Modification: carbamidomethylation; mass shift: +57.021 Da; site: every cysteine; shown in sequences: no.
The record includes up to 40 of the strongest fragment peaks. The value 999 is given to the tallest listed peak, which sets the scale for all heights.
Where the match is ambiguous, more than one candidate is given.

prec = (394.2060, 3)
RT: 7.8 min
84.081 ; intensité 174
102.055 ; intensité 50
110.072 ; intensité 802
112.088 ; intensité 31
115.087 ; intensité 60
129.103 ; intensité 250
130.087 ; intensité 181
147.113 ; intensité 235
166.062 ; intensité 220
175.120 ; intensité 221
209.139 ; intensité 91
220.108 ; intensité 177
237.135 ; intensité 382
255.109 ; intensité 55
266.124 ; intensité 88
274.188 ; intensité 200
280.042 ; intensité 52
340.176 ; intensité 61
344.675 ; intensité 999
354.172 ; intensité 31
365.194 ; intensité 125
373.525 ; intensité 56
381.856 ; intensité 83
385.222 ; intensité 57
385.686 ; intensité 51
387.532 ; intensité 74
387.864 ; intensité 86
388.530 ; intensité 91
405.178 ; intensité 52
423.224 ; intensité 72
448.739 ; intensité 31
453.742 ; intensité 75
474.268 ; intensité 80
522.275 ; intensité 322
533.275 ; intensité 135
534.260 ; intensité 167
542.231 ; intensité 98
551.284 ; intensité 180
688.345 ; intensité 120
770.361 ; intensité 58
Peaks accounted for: 175.120 (y1 +R) | 274.188 (y2 +V) | 474.268 (y4 +AE) | 448.739 (y7++ +REH) | 522.275 (y8++ +F) | 354.172 (b5++) | 385.222 (y3-H2O) | 423.224 (b3-H2O) | 388.530 (parent-NH3+++) | 102.055 (imm. E) | 110.072 (imm. H) | 112.088 (imm. R-NH3)
Candidates:
* HFREHAEVR 90%
Calculated monoisotopic mass: 1179.5897 Da
Backbone bonds with an ion: 5 of 8
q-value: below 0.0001
Order not shown by the fragments: R3-H5, A6-E7

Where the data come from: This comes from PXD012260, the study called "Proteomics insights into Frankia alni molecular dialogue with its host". Species of origin: Frankia alni ACN14a. Experimental condition: strain: ACN14a. Enzymatic digestion was performed using trypsin. Mass spectrometer: Q Exactive.